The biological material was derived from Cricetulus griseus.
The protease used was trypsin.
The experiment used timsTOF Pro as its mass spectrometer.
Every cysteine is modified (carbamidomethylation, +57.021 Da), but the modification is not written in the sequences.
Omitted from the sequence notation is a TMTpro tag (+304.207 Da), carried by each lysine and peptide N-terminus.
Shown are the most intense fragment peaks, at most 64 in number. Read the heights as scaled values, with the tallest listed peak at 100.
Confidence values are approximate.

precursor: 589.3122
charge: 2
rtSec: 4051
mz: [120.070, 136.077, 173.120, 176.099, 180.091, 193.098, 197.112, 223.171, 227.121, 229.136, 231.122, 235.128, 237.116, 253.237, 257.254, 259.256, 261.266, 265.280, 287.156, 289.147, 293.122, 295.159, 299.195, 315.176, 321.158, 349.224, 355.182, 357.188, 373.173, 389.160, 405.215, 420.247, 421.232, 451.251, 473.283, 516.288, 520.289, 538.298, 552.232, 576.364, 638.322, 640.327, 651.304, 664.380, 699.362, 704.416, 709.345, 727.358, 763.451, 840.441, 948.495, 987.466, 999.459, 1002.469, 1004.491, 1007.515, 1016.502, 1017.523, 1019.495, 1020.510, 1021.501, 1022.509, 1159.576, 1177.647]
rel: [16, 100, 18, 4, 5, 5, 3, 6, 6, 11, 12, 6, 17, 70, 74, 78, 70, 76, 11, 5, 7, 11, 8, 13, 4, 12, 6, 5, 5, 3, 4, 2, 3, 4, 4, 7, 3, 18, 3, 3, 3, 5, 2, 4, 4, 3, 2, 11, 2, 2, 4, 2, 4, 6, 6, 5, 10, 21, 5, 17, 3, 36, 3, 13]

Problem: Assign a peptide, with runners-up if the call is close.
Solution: YGDSLYR
Posterior probability: 0.85
Close rivals: -

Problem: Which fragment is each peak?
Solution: {"538.298": "y4", "640.327": "b3 +YGD", "727.358": "b4 +S", "840.441": "b5 +L", "321.158": "y2-NH3", "520.289": "y4-H2O", "709.345": "b4-H2O", "699.362": "a4", "136.077": "immonium Y"}